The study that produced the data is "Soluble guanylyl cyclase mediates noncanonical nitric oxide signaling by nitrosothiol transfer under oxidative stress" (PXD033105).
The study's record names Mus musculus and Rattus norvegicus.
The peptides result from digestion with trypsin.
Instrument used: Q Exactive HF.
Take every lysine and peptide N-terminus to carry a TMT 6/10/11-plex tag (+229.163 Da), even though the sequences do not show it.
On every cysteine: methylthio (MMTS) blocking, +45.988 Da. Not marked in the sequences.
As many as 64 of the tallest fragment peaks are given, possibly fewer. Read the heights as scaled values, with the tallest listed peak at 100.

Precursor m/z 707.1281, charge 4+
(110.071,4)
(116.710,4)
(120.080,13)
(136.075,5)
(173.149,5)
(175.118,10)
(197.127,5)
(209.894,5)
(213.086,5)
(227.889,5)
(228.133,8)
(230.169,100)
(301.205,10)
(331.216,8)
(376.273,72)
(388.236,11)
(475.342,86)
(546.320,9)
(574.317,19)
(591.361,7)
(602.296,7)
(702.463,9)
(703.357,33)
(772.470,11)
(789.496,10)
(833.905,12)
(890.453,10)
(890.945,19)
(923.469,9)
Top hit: ASWEM(ox)NSEEKLEQSNIVK
Certainty: 0.99
Alternatives: none found
Modifications: oxidation on M5; Formula: C114[13C]12H204N27[15N]3O40S; Precursor mass error: -1.9 ppm; Intensity explained: 78%; Bonds covered: 10 of 17; Protein: Peptidyl-prolyl cis-trans isomerase FKBP4 (Fkbp4, Q9QVC8); Position in protein: 257-274; Organism: Rattus norvegicus; Neutral mass: 2824.483 Da; Order taken from the database: M5-K10, E12-Q13, N15-I16
Ion assignments:
- y1 +K, 376.273
- y2 +V, 475.342
- y4 +NI, 702.463
- y5 +S, 789.496
- b1 +A, 301.205
- b2 +S, 388.236
- b3 +W, 574.317
- b4 +E, 703.357
- b10^2, 833.905
- b11^2 +L, 890.453
- y5-NH3, 772.470
- a3, 546.320
- int. NI, 228.133
- cleaved tag, 230.169